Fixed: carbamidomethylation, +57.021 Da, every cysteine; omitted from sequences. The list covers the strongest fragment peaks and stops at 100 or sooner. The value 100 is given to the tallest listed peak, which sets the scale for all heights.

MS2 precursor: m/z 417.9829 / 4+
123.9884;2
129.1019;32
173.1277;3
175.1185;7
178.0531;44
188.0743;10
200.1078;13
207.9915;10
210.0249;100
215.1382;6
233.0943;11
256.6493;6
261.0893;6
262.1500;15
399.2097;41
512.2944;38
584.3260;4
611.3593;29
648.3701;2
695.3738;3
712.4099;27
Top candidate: MELKLDNLTVIHSR
Confidence: near certain, 99%
Chemical formula: C72H125N21O22S
Monoisotopic mass: 1667.9029 Da
Precursor error: -0.2 ppm
Explained intensity: 50%
Bonds covered: 9 of 13
Protein match: Ribosomal RNA small subunit methyltransferase G (rsmG, P0A124)
Location: 120-133
Precursor neutral mass: 1667.902 Da
Marked peaks: 175.1185 (y1), 262.1500 (y2), 399.2097 (y3), 200.1078 (y3++), 512.2944 (y4), 256.6493 (y4++), 611.3593 (y5), 712.4099 (y6), 584.3260 (y10++), 648.3701 (y11++), 261.0893 (b2), 233.0943 (a2), 215.1382 (int LT)

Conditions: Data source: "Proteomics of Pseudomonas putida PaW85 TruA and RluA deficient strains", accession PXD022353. The specimen is from Pseudomonas putida KT2440. Recorded for this sample: strain: PaW85 (KT2440 isogenic); material: whole cells; genotype: wild type; medium: M9 glucose + casamino acids; time: mid-log phase. The peptides result from digestion with trypsin. Instrument: LTQ Orbitrap XL.